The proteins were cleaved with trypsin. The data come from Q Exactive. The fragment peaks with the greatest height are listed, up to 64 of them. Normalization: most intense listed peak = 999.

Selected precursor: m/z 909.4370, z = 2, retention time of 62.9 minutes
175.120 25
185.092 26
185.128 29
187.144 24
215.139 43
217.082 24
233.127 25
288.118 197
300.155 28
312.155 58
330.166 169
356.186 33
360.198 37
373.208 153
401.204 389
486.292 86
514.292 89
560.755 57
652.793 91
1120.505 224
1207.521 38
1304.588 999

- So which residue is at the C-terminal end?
  It is arginine (R).

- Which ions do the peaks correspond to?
  y1: 175.120
y3: 360.198
y9: 1120.505
y9²⁺: 560.755
y10: 1207.521
y11: 1304.588
y11²⁺: 652.793
b2: 215.139
b3: 330.166
b4: 401.204
b5: 514.292
b3-H2O: 312.155
a2: 187.144
a4: 373.208
a5: 486.292
int(PS): 185.092
int(AL): 185.128
int(TD): 217.082
int(TDA): 288.118
int(DAL): 300.155

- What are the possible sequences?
  LTDALPSPYQNEEQGR
Confidence: 99%

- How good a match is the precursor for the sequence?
  The error is +0.2 ppm relative to the theoretical m/z of 909.4369.